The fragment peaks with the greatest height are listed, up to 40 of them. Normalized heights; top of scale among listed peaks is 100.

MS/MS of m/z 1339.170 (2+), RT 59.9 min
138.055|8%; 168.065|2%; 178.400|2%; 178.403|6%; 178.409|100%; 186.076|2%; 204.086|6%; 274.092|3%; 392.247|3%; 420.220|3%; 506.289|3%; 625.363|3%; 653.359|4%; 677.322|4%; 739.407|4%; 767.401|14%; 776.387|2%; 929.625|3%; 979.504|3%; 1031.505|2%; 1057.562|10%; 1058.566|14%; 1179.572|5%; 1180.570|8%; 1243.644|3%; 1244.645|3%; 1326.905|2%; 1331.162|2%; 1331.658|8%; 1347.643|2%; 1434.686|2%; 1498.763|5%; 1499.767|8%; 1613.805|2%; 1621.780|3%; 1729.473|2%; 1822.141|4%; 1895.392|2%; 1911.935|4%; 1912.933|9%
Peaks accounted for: 420.22 y4, 677.32 y6 +QE, 776.39 y7 +V, 1057.56 y10 +PAL, 1243.64 y11 +W, 1498.76 y14 +PSA, 392.25 b1 +(tmtpro)-S, 506.29 b2 +N, 653.36 b3 +F, 767.40 b4 +N, 1179.57 b8, 1434.69 b11 +PSA, 625.36 a3, 739.41 a4, 1244.65 y11 isotope, 1499.77 y14 isotope
Peptide matches:
1) (tmtpro)-SNFNPNSNPSAWPALVQEGTSR	90%
Modified residues: a TMTpro tag on the N-terminus
Elemental formula: C110[13C]7H178N32[15N]2O38
Share of listed intensity explained: 27%
Backbone bonds with an ion: 10 of 21
Protein's organism: Homo sapiens
Order not shown by the fragments: P5-N8, P9-A11, P13-L15, Q17-E18, G19-R22

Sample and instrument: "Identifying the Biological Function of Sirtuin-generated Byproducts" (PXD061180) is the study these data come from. Sample source (organism): Homo sapiens. Sample conditions: strain: HCT116; material: cell lysate; extract: soluble fraction after 48-58 °C heat gradient; multiplexed treatments: water control, O-acetyl-ADP-ribose, ADP-ribose, nicotinamide, NAD, AMP (1 mM each). The proteins had been digested by trypsin. How were the spectra acquired? On Orbitrap Fusion Lumos, using HCD.